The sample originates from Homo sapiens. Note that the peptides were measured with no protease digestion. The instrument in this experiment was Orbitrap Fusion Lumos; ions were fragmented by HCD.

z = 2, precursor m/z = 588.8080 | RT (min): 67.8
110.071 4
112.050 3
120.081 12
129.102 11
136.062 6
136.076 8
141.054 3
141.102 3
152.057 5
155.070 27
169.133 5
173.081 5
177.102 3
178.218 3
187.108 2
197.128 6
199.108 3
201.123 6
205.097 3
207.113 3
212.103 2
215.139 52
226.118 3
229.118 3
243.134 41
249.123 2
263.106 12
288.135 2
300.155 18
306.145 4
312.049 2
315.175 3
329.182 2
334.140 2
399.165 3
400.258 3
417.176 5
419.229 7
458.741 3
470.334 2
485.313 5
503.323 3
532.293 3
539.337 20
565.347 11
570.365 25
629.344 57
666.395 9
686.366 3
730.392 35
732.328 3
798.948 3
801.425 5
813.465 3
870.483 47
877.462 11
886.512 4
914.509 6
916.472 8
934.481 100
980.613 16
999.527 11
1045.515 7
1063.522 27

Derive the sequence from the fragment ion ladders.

Precursor record: m/z 588.8080 | charge 2+ | neutral mass 1175.601 Da.

Reading the y ions from the C-terminus, with water plus a proton (19.018) as the start:
y2 263.106: +244.088 = possibly D + E, or M(+15.99) + P
y4 532.293: +269.187 = possibly L/I + R
y5 629.344: +97.051 = P
y6 730.392: +101.048 = T
y7 877.462: +147.070 = F
y8 934.481: +57.019 = G
y9 1063.522: +129.041 = E
Delta (MH+ - last y): 113.09 = L/I

The b series is read from the N-terminus and starts from a proton (1.007):
b2 243.134: +242.127 = possibly E + L/I, or K + N
b3 300.155: +57.021 = G
b? 801.425: +501.270 = a gap (residues unknown)
b? 914.509: +113.084 = L/I
Last b ion to whole peptide (MH+, less water): 244.09 = possibly D + E, or M(+15.99) + P

The complement of y 532.293 lies 156.10 from b 801.425: R

From these steps alone: LEGFTPRL<gap 244.088>. I and L are not distinguished.

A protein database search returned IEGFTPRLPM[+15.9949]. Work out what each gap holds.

244.088 = PM[+15.9949] (calculated 244.088)
Calculated mass 1175.601 Da; observed 1175.601 Da.

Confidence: 99%
Peak assignments:
120.081,immonium F
177.102,int. GF-CO
199.108,y2-CH4SO
205.097,int. GF
215.139,a2
243.134,b2
249.123,int. FT
263.106,y2
288.135,int. GFT-H2O
300.155,b3
306.145,int. GFT
315.175,y5++
334.140,int. EGF
458.741,y8-H2O++
532.293,y4
565.347,y5-CH4SO
629.344,y5
666.395,y6-CH4SO
730.392,y6
801.425,b7
813.465,y7-CH4SO
870.483,y8-CH4SO
877.462,y7
886.512,a8
914.509,b8
916.472,y8-H2O
934.481,y8
999.527,y9-CH4SO
1045.515,y9-H2O
1063.522,y9